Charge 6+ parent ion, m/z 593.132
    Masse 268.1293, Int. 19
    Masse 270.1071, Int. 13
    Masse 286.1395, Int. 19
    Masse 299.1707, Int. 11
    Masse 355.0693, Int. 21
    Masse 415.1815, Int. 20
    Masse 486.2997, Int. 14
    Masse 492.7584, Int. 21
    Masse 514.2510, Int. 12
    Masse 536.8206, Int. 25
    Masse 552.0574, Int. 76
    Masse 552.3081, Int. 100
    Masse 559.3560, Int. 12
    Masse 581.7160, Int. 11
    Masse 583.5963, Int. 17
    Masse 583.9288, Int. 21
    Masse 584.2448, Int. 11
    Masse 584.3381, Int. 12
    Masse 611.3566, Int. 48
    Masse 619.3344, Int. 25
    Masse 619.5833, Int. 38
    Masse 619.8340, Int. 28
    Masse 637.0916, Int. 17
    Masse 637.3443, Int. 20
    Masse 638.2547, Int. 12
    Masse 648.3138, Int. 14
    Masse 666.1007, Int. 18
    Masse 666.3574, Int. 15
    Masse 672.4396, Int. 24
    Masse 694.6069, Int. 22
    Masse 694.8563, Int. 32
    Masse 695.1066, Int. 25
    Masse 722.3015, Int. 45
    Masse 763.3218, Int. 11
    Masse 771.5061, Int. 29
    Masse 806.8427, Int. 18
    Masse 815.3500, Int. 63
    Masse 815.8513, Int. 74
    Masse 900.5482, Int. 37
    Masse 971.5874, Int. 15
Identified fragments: y11^2 = 611.3566, b3 +VQA = 299.1707, b5 +WY = 648.3138
Best hit: VQAWYMDDAPGDPRQPHRPDPGRPVGLEQLR (low, 60%)
Neutral mass: 3552.748 Da

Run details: Sample from Homo sapiens. Conditions of this sample: strain: HEK293; material: cell lysate; extract: GFP-Trap affinity pull-down. Proteins were subjected to digestion with trypsin. Recorded with HCD fragmentation (instrument: Q Exactive HF-X).